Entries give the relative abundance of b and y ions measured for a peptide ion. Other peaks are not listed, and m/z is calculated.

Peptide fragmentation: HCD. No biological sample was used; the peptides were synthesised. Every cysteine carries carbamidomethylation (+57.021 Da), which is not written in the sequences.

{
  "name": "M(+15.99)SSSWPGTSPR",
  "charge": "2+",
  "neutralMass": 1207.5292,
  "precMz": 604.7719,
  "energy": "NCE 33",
  "peaks": {"175.119": [2, "y1"], "235.075": [25, "b2"], "272.172": [4, "y2"], "307.666": [5, "y6++"], "322.107": [4, "b3"], "359.204": [4, "y3"], "400.706": [1, "y7++"], "409.139": [3, "b4"], "460.251": [2, "y4"], "517.273": [7, "y5"], "614.326": [100, "y6"], "800.405": [12, "y7"], "887.437": [15, "y8"], "974.469": [13, "y9"], "1061.501": [6, "y10"]}
}

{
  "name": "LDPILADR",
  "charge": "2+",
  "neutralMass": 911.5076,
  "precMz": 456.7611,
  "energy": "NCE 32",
  "peaks": {"175.119": [15, "y1"], "229.118": [13, "b2"], "290.146": [3, "y2"], "326.171": [4, "b3"], "342.706": [73, "y6++"], "361.183": [20, "y3"], "400.219": [1, "y7++"], "439.255": [1, "b4"], "474.267": [100, "y4"], "587.351": [36, "y5"], "684.404": [60, "y6"], "799.431": [5, "y7"]}
}

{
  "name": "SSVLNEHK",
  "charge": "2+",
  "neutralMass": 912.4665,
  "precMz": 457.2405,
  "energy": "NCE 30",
  "peaks": {"147.113": [29, "y1"], "175.071": [28, "b2"], "274.140": [12, "b3"], "284.172": [26, "y2"], "320.674": [7, "y5++"], "370.208": [19, "y6++"], "413.214": [7, "y3"], "413.725": [15, "y7++"], "527.257": [45, "y4"], "640.341": [100, "y5"], "739.410": [44, "y6"], "767.368": [11, "b7"], "826.442": [9, "y7"]}
}

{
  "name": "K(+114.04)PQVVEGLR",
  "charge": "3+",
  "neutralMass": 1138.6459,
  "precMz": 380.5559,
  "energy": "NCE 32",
  "peaks": {"175.119": [32, "y1"], "287.171": [2, "y5++"], "288.203": [5, "y2"], "340.198": [34, "b2"], "345.224": [56, "y3"], "449.261": [2, "y8++"], "468.257": [59, "b3"], "474.267": [100, "y4"], "567.325": [57, "b4"], "573.336": [40, "y5"], "666.393": [4, "b5"], "672.404": [13, "y6"], "800.462": [5, "y7"], "897.515": [3, "y8"]}
}

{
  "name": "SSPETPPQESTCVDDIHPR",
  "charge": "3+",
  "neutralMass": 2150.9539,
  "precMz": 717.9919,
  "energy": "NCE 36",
  "peaks": {"175.071": [8, "b2"], "175.119": [7, "y1"], "205.119": [4, "y3++"], "261.661": [2, "y4++"], "272.172": [46, "y2"], "319.174": [2, "y5++"], "376.688": [1, "y6++"], "401.167": [1, "b4"], "409.231": [23, "y3"], "502.214": [1, "b5"], "506.237": [1, "y8++"], "522.315": [45, "y4"], "637.342": [27, "y5"], "728.828": [3, "y12++"], "752.369": [49, "y6"], "777.354": [28, "y13++"], "825.881": [100, "y14++"], "851.437": [25, "y7"], "876.404": [2, "y15++"], "1011.468": [28, "y8"], "1112.515": [15, "y9"], "1199.547": [23, "y10"], "1328.590": [15, "y11"], "1553.701": [10, "y13"], "1650.754": [1, "y14"]}
}

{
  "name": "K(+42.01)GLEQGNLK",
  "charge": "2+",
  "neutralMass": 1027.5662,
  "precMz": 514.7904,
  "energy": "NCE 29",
  "peaks": {"147.113": [55, "y1"], "228.134": [74, "b2"], "260.197": [14, "y2"], "341.218": [60, "b3"], "374.240": [13, "y3"], "431.261": [34, "y4"], "470.261": [18, "b4"], "559.320": [33, "y5"], "598.320": [8, "b5"], "655.341": [6, "b6"], "688.362": [67, "y6"], "769.384": [6, "b7"], "801.446": [70, "y7"], "858.468": [100, "y8"], "882.468": [7, "b8"]}
}

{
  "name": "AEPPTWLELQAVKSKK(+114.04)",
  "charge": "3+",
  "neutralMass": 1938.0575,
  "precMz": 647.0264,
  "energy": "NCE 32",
  "peaks": {"201.087": [29, "b2"], "261.156": [29, "y1"], "352.227": [3, "y5++"], "387.745": [9, "y6++"], "389.251": [17, "y2"], "476.283": [40, "y3"], "508.317": [9, "y8++"], "572.838": [11, "y9++"], "604.378": [51, "y4"], "629.380": [20, "y10++"], "703.446": [29, "y5"], "722.420": [40, "y11++"], "772.943": [26, "y12++"], "774.483": [34, "y6"], "821.470": [60, "y13++"], "869.996": [100, "y14++"], "902.542": [11, "y7"], "1015.626": [14, "y8"], "1144.668": [14, "y9"], "1257.753": [9, "y10"]}
}

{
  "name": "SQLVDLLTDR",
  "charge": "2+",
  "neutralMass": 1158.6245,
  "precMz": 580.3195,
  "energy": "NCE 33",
  "peaks": {"175.119": [13, "y1"], "216.098": [100, "b2"], "290.146": [2, "y2"], "329.182": [32, "b3"], "391.194": [10, "y3"], "428.250": [3, "b4"], "504.278": [13, "y4"], "543.277": [1, "b5"], "617.362": [27, "y5"], "732.389": [57, "y6"], "831.457": [55, "y7"], "944.541": [75, "y8"]}
}

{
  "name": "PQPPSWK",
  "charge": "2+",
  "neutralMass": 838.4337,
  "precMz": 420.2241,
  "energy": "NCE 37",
  "peaks": {"147.113": [34, "y1"], "226.119": [61, "b2"], "259.142": [2, "y4++"], "307.668": [4, "y5++"], "323.171": [2, "b3"], "333.192": [37, "y2"], "420.224": [21, "y3"], "507.256": [1, "b5"], "517.277": [72, "y4"], "614.330": [100, "y5"]}
}

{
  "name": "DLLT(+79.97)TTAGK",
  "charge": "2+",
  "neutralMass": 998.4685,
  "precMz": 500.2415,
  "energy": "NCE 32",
  "peaks": {"147.113": [13, "y1"], "204.134": [29, "y2"], "229.118": [100, "b2"], "275.171": [24, "y3"], "342.202": [6, "b3"], "376.219": [26, "y4"], "386.186": [13, "y7++"], "477.267": [37, "y5"], "658.281": [18, "y6"], "771.365": [30, "y7"]}
}